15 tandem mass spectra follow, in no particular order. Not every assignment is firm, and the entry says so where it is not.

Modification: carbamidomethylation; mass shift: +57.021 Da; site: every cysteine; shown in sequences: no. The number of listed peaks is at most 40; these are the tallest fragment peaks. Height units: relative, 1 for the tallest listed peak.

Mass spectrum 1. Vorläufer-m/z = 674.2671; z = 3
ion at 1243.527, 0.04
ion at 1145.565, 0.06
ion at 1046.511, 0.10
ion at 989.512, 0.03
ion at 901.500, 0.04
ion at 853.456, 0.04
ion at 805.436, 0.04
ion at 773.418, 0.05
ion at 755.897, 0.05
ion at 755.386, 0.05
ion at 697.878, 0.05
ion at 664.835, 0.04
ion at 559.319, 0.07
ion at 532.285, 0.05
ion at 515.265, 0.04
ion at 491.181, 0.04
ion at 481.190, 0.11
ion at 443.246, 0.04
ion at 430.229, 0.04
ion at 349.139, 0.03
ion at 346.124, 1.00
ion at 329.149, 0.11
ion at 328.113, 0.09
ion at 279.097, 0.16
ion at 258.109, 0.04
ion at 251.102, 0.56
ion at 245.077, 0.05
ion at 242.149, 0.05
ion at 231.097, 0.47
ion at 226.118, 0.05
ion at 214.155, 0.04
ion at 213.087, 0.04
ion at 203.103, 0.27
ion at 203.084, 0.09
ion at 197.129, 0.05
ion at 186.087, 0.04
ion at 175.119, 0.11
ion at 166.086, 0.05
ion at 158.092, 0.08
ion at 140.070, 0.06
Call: unassigned

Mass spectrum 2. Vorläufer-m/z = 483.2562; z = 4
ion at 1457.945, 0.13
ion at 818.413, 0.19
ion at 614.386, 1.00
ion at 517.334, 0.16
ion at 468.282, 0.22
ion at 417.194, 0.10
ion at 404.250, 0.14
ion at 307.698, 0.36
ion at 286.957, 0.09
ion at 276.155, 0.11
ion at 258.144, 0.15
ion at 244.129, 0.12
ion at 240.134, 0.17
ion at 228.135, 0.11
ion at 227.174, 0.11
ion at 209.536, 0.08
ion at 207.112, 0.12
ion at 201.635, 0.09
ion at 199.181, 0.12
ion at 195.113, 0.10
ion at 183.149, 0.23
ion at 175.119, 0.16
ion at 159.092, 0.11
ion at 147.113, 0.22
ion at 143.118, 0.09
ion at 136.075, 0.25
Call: no reliable match

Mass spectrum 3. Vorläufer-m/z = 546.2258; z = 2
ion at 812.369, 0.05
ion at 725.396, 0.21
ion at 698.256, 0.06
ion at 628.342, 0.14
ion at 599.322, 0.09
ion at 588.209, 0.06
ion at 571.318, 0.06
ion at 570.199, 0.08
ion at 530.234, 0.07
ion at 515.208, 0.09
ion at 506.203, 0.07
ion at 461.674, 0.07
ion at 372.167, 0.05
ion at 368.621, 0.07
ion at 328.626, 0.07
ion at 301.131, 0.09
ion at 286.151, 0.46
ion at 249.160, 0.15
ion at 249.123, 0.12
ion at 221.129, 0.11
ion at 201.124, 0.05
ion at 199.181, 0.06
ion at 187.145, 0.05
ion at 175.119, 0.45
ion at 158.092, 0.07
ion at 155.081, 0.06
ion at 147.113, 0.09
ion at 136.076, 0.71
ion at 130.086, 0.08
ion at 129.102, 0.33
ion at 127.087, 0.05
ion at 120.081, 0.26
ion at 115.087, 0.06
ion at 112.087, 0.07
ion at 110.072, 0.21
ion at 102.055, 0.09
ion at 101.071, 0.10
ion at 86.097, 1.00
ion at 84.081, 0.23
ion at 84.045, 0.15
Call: no reliable match

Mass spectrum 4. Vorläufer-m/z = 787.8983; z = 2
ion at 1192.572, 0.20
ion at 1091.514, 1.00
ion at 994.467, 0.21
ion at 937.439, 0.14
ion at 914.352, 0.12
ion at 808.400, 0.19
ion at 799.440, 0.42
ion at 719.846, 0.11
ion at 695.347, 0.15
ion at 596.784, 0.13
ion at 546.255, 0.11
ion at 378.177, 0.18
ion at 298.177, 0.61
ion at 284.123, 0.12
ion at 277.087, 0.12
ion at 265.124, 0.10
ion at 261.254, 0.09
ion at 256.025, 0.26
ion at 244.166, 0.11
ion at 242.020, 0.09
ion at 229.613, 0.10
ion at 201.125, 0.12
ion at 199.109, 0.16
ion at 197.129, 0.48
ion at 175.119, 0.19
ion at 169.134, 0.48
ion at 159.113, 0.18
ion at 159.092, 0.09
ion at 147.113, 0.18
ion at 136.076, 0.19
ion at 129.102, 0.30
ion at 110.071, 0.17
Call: unknown

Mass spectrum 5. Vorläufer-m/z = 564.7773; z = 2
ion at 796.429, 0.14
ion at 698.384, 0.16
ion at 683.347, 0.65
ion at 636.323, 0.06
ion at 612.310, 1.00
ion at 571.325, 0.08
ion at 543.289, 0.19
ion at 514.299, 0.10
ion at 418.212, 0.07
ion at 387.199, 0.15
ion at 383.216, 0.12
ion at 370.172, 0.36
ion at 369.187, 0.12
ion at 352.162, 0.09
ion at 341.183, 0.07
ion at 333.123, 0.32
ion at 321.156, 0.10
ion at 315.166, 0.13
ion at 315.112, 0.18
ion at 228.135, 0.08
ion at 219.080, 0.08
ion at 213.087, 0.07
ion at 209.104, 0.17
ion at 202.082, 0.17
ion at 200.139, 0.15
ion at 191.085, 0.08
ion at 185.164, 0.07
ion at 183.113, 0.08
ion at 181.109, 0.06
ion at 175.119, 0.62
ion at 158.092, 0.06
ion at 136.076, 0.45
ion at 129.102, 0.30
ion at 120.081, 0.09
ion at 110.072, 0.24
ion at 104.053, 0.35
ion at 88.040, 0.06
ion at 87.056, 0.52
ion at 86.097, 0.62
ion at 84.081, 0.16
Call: no peptide assigned

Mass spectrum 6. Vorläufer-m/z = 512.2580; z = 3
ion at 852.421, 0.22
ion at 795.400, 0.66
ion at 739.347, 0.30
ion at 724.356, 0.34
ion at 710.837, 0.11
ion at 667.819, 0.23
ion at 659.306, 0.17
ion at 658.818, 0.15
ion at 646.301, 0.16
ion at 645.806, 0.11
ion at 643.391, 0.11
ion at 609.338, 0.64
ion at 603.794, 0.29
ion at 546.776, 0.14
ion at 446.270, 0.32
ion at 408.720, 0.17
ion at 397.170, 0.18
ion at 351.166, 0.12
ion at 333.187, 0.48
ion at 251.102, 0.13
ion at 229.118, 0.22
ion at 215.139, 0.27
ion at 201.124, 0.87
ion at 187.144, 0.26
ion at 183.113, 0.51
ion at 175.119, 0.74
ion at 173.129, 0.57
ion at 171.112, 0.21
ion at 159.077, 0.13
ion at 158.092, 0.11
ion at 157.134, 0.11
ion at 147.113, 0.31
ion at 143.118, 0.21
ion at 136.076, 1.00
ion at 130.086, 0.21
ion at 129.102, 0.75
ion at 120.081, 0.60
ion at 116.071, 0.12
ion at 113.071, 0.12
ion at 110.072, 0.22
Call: SLQNFEIGGERER (probable, 90%)
Calculated monoisotopic mass: 1533.7536 Da
Order taken from the database: F5-E6, I7-E12
Marked peaks:
- imm F, 120.081
- y1-NH3, 158.092
- a2, 173.129
- y1, 175.119
- b2-H2O, 183.113
- b2, 201.124
- y7++, 408.720
- y9++, 546.776
- y10++, 603.794
- y11-H2O++, 658.818
- y11-NH3++, 659.306
- y11++, 667.819
- y12++, 724.356

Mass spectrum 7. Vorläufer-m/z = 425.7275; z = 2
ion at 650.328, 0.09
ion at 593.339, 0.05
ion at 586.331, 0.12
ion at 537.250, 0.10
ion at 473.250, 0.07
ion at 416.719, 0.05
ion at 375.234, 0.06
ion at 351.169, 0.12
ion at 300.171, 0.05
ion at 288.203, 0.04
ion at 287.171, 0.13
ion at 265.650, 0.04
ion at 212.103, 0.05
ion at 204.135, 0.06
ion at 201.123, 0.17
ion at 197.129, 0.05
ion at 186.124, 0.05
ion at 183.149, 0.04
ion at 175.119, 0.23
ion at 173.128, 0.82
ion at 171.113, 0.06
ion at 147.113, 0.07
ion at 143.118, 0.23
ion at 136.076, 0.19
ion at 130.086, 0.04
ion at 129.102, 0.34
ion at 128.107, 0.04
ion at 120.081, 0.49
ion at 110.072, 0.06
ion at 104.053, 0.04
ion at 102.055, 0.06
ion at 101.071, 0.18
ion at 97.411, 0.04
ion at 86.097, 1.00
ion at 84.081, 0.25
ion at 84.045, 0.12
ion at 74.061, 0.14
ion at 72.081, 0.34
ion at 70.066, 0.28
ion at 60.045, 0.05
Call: TVIWM(ox)GK (probable, 90%)
Calculated monoisotopic mass: 849.4419 Da
Order taken from the database: T1-V2
Marked peaks:
- imm V, 72.081
- a1, 74.061
- imm K-NH3, 84.081
- imm L/I, 86.097
- imm M, 104.053
- y1-H2O, 129.102
- y1-NH3, 130.086
- y1, 147.113
- a2, 173.128
- y2-H2O, 186.124
- b2, 201.123
- y2, 204.135
- y3-CH4SO, 287.171
- IW internal, 300.171
- y3, 351.169
- prec-H2O++, 416.719
- y4-CH4SO, 473.250
- y4, 537.250
- y5-CH4SO, 586.331
- y5, 650.328

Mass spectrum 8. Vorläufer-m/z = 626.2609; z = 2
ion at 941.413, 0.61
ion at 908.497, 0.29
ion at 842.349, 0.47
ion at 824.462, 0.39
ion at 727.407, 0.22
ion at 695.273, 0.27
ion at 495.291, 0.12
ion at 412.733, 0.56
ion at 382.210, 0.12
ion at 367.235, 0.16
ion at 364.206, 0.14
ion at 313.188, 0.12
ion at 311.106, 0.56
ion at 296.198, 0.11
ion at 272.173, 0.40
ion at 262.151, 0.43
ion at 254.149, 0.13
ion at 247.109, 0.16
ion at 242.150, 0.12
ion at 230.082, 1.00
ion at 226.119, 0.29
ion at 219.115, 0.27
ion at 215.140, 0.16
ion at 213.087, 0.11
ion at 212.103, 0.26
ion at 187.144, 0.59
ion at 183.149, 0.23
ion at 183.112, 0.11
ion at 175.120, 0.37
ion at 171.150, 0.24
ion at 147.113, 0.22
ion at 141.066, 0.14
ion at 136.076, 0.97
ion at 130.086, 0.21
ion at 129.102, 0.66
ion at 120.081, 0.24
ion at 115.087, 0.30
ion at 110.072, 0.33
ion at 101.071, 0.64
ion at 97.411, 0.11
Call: YM(ox)VFACSDSR (probable, 85%)
Calculated monoisotopic mass: 1250.5060 Da
Order taken from the database: Y1-M2, A5-D8
Marked peaks:
- imm F, 120.081
- imm Y, 136.076
- y1, 175.120
- b2-CH4SO, 247.109
- y2, 262.151
- b2, 311.106
- y6, 695.273
- y7, 842.349
- y8, 941.413

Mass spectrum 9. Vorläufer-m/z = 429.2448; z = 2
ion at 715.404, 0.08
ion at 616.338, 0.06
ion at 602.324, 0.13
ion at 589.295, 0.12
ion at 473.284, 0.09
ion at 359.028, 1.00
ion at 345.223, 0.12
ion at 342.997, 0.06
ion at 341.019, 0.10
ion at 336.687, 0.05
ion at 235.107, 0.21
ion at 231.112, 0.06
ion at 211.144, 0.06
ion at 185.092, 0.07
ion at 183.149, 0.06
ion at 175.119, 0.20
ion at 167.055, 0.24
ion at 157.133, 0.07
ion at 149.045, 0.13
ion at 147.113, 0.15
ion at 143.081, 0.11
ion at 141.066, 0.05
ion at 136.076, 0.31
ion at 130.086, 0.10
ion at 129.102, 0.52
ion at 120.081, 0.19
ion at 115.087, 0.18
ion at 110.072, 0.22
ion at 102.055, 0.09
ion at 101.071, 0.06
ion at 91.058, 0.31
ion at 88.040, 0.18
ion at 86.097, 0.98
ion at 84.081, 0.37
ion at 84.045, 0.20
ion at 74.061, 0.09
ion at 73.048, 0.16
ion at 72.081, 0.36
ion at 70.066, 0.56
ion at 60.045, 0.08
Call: AALDAAVAR (possible, 50%)
Marked peaks:
- imm V, 72.081
- imm L/I, 86.097
- imm D, 88.040
- a2, 115.087
- b2, 143.081
- y1, 175.119
- y3, 345.223
- y6, 602.324
- y7, 715.404

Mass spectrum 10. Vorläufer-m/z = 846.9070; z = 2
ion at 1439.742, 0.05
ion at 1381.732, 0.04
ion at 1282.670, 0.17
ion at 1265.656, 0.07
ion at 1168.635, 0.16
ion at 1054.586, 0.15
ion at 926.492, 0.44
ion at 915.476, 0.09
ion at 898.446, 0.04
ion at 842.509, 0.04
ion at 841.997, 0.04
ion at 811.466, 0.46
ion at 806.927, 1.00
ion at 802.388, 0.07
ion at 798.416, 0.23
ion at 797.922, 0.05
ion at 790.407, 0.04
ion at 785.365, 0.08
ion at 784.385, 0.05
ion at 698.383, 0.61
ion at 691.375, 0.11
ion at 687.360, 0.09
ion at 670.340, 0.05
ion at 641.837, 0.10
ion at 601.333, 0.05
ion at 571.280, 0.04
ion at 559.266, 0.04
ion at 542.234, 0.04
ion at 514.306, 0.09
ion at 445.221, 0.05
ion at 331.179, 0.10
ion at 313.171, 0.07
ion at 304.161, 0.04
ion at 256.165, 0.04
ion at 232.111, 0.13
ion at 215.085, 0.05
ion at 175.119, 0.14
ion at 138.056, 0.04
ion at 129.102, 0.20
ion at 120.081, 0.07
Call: unassigned

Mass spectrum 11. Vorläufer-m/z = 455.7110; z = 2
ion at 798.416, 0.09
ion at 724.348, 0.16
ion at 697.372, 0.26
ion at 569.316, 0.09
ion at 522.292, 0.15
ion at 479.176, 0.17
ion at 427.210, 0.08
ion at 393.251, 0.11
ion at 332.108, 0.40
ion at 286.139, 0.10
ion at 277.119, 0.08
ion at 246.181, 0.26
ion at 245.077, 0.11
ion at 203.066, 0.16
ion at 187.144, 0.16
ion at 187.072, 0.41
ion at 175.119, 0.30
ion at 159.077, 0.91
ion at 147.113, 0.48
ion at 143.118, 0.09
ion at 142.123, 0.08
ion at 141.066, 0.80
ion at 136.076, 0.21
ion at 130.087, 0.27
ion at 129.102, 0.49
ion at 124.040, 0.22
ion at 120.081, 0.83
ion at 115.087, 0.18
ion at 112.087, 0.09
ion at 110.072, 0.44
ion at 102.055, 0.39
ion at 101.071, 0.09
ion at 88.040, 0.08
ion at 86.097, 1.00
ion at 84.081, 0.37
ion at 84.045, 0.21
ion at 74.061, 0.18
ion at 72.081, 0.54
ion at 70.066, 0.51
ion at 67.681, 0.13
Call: GESDEFVK (probable, 90%)
Calculated monoisotopic mass: 909.4080 Da
Order taken from the database: G1-E2, S3-D4
Marked peaks:
- imm V, 72.081
- imm E-H2O, 84.045
- imm K-NH3, 84.081
- imm D, 88.040
- imm E, 102.055
- imm F, 120.081
- y1-H2O, 129.102
- y1-NH3, 130.087
- y1, 147.113
- a2, 159.077
- b2, 187.072
- y2, 246.181
- ESD internal, 332.108
- y3, 393.251
- SDEF internal, 479.176
- y4, 522.292
- y6, 724.348

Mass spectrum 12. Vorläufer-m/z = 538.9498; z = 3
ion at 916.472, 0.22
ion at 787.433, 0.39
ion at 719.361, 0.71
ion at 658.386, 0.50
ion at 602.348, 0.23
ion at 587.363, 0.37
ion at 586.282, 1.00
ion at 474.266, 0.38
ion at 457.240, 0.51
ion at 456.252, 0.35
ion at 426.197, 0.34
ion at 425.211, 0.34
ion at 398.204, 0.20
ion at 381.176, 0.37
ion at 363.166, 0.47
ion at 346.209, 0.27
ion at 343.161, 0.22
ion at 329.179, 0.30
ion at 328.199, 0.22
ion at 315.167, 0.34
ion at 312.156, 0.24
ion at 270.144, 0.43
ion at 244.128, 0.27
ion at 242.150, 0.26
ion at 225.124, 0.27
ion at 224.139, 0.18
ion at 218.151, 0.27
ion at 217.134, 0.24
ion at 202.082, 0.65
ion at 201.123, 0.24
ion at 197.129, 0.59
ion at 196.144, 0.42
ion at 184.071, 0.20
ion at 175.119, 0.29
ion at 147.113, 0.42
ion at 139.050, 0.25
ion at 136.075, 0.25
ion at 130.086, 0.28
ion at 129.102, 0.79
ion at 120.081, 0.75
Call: not identified

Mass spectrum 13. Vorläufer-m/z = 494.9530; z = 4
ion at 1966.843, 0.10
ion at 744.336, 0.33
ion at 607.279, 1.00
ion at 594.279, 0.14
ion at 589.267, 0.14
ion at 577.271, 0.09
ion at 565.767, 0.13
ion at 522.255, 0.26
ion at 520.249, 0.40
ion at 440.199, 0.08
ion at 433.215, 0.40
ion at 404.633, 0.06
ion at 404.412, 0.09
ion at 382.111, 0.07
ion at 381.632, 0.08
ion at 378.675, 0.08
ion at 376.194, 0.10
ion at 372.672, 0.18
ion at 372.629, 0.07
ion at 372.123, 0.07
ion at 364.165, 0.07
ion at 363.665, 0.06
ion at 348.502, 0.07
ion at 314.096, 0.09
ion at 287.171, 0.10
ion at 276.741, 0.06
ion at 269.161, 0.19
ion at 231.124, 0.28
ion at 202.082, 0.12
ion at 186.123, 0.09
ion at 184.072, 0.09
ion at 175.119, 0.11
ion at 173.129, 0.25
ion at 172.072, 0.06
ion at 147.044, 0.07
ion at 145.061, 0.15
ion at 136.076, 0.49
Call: no confident match

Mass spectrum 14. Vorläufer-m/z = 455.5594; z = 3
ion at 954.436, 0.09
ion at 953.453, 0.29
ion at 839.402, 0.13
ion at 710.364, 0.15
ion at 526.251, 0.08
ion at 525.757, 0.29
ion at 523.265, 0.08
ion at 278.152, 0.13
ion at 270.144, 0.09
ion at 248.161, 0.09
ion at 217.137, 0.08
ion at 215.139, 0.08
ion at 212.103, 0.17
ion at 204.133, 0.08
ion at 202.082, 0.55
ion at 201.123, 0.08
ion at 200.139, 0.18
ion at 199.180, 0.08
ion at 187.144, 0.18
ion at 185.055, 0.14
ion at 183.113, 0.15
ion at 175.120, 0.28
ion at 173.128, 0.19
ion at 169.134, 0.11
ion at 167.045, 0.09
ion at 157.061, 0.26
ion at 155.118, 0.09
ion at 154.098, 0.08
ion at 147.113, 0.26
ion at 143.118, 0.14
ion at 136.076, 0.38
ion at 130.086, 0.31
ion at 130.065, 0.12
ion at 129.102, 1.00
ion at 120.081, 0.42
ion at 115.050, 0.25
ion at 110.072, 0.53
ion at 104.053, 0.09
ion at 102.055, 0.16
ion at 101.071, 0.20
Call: SNLPNEFREMK (confident, 99%)
Calculated monoisotopic mass: 1363.6554 Da
Order taken from the database: S1-N2, F7-E9
Marked peaks:
- imm E, 102.055
- imm M, 104.053
- imm F, 120.081
- y1-H2O, 129.102
- y1-NH3, 130.086
- y1, 147.113
- b2-NH3, 185.055
- b2, 202.082
- y2, 278.152
- y8++, 525.757
- y5, 710.364
- y6, 839.402
- y7, 953.453

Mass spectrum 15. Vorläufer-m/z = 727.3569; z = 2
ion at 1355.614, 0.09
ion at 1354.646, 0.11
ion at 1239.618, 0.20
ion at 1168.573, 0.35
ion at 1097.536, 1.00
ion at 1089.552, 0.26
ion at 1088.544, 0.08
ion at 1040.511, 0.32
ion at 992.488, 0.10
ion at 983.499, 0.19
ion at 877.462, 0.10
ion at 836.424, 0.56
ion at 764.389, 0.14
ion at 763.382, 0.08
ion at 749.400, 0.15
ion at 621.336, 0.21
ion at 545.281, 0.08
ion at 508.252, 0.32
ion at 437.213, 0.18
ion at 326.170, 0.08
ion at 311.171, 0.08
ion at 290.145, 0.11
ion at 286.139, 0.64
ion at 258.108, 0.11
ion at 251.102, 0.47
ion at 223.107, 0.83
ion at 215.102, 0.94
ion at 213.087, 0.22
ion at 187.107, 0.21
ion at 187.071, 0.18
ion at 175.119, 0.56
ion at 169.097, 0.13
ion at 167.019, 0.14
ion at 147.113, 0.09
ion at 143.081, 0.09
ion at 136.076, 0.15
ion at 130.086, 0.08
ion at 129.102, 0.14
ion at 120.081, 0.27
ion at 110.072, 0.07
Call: no reliable match

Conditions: Peptides were generated by digestion with trypsin. Acquisition: HCD on Q Exactive.